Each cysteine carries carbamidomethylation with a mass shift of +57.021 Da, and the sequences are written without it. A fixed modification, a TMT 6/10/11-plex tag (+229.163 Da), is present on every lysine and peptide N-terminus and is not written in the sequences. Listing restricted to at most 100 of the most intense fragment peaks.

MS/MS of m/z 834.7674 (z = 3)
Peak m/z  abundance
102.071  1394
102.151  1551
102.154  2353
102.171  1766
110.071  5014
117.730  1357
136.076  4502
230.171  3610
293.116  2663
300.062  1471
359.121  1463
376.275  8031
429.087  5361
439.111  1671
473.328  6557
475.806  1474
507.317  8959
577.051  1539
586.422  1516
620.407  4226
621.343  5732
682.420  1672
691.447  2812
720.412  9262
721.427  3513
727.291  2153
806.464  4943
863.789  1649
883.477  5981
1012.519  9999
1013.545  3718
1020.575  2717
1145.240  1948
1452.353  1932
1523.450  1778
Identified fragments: 376.28 = y1 +K, 507.32 = y2 +M, 620.41 = y3 +L, 806.46 = y5 +DA, 621.34 = b3 +YVE, 720.41 = b4 +V, 883.48 = b5 +Y, 1012.52 = b6 +E, 293.12 = YE internal, 359.12 = NED internal, 136.08 = imm Y, 230.17 = intact tag
Match: YVEVYEINNEDVDALMK [99%]
Modifications: only the fixed ones; Mass error: +1.5 ppm; Backbone bonds with an ion: 8 of 16; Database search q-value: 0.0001; Protein: G-rich sequence factor 1 (Grsf1, A0A8I6G4I5); Precursor neutral mass: 2501.280 Da; Residues the ladder does not order: Y1-E3, I7-V12, D13-A14

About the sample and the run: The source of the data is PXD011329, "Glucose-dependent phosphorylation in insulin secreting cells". The origin of the sample is Rattus norvegicus. Digestion enzyme: trypsin. Which instrument? LTQ Orbitrap Elite.